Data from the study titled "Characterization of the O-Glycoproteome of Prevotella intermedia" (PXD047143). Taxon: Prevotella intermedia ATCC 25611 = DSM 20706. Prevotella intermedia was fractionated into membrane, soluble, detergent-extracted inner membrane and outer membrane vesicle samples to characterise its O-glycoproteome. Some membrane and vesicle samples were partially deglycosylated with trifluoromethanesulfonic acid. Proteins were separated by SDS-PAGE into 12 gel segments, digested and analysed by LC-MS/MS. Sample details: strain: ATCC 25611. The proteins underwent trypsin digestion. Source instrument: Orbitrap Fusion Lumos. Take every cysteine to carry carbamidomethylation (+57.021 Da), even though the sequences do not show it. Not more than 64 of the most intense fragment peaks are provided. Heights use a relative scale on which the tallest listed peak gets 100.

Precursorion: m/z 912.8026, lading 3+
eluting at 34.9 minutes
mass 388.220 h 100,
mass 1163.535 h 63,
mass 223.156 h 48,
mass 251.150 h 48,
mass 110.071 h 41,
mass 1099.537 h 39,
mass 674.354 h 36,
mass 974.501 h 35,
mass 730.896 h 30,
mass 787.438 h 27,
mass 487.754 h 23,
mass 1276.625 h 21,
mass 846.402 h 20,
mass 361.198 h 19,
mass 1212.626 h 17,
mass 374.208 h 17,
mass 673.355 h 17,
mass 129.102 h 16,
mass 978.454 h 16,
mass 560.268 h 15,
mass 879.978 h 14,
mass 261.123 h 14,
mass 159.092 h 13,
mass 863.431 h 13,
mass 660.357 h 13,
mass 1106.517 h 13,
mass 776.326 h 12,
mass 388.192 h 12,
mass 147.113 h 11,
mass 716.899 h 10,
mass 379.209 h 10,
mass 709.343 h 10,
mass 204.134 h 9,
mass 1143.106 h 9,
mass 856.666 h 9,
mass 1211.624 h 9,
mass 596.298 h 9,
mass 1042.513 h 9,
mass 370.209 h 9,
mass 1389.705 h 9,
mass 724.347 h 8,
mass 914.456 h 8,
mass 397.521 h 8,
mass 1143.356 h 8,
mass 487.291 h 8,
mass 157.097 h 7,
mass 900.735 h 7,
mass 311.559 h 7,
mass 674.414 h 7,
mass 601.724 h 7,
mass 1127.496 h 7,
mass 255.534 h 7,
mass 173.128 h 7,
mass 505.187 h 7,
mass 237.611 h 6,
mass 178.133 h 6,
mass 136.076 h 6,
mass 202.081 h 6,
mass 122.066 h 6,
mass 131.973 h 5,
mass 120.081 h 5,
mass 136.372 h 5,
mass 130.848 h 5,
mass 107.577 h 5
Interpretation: HLQLCGHKPYLLIGGATGM(+15.99)IGDPSGK
Match confidence: 0.99
Modifications: oxidation on M19
Monoisotopic mass: 2735.3887 Da
Precursor mass error: -1.0 ppm
Backbone bonds with an ion: 15 of 25
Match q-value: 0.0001
Organism: Prevotella intermedia
Peak identities:
110.071: H immonium
129.102: y1-H2O
136.076: Y immonium
147.113: y1
204.134: y2
223.156: a2
251.150: b2
261.123: int PY
361.198: b3-H2O
370.209: y4-H2O
374.208: int PYL
379.209: b3
388.220: y4
487.291: int PYLL
487.754: b8^2+
560.268: y6
673.355: y7
674.354: b11^2+
709.343: b6
730.896: b12^2+
787.438: b13^2+
846.402: b7
879.978: b16^2+
914.456: y10-CH4SO
974.501: b8
978.454: y10
1042.513: y12-CH4SO
1099.537: y13-CH4SO
1106.517: y12
1163.535: y13
1212.626: y14-CH4SO
1276.625: y14
1389.705: y15